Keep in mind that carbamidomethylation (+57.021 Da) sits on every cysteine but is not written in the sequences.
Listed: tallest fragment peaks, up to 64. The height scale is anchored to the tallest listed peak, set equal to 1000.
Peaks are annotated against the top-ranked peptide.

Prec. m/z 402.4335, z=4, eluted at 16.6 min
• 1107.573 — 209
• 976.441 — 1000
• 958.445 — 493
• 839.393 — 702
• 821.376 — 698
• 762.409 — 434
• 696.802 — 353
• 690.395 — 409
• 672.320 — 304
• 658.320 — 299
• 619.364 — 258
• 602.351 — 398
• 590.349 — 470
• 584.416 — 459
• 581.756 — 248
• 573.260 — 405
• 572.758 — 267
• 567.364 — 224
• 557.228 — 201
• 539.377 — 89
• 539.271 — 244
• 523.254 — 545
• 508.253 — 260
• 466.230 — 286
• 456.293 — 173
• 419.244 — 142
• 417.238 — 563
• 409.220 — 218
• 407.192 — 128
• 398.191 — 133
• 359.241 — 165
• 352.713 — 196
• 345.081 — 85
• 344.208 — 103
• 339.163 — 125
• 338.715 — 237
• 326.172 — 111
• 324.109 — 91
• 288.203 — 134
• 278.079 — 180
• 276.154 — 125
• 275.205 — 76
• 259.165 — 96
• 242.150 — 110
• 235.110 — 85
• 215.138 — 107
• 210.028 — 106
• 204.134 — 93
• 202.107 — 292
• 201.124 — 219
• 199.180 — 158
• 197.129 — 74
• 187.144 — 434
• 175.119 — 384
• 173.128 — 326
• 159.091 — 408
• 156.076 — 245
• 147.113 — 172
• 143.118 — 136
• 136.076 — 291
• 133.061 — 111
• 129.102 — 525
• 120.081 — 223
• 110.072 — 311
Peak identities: 110.072 (imm H) | 136.076 (imm Y) | 156.076 (y1) | 159.091 (imm W) | 187.144 (a2) | 197.129 (b2-H2O) | 215.138 (b2) | 398.191 (y6-H2O 2+) | 407.192 (y6 2+) | 572.758 (y8-H2O 2+) | 573.260 (y8-NH3 2+) | 581.756 (y8 2+) | 696.802 (y10 2+) | 958.445 (y7-H2O) | 976.441 (y7)
Top candidate: TLDDWYERKEDH
ID confidence: highly likely
Modifications: none; Molecular formula: C70H99N19O25; Intensity explained: 29%; Species: Chlamydomonas reinhardtii; Precursor neutral mass: 1605.705 Da; Residues the ladder does not order: T1-L2, E7-D11

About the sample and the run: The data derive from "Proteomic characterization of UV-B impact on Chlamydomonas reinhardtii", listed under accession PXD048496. The sample analysed here came from Chlamydomonas reinhardtii. The digesting enzyme was trypsin. Analysis was carried out on Q Exactive HF.